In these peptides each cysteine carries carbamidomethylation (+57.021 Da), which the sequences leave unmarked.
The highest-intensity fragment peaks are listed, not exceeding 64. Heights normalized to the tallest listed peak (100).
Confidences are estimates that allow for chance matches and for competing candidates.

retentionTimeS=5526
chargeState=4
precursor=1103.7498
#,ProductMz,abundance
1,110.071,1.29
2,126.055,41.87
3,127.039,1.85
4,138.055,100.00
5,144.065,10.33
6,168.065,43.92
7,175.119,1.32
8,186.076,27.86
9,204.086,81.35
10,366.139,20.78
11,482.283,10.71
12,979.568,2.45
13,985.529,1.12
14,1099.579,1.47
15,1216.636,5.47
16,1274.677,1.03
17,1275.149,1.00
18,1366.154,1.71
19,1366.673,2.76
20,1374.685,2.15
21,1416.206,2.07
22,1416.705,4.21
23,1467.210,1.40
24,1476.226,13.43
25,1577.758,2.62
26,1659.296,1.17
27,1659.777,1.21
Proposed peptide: SN(HexNAc5Hex4)DSFSAASIIFSNGRDLLVGDLHGR
Confidence: 90%
Modifications: an N-glycan of composition HexNAc5Hex4 on N2 | Error: -0.2 ppm | Matched intensity: 84% | Source protein: Low-density lipoprotein receptor-related protein 2 (Lrp2, A2ARV4) | Measured neutral mass: 4410.970 Da | Residues whose order the peaks leave open: S1-D3, S4-F5, S6-D17, L18-D22, L23-G25
Peaks accounted for: 175.119 y1 +R, 482.283 y4 +LHG, 979.568 y9, 1099.579 y21++, 1216.636 y23++ +SF, 138.055 oxonium HexNAc fragment, 144.065 oxonium HexNAc fragment, 168.065 oxonium HexNAc-2H2O, 186.076 oxonium HexNAc-H2O, 204.086 oxonium HexNAc, 366.139 oxonium HexHexNAc, 1374.685 Y0++, 1476.226 Y1++, 1577.758 Y2++, 110.071 immonium H

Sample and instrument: The sample is from Mus musculus. Conditions of this sample: material: kidney. The protease here was trypsin. MS used: LTQ Orbitrap Velos.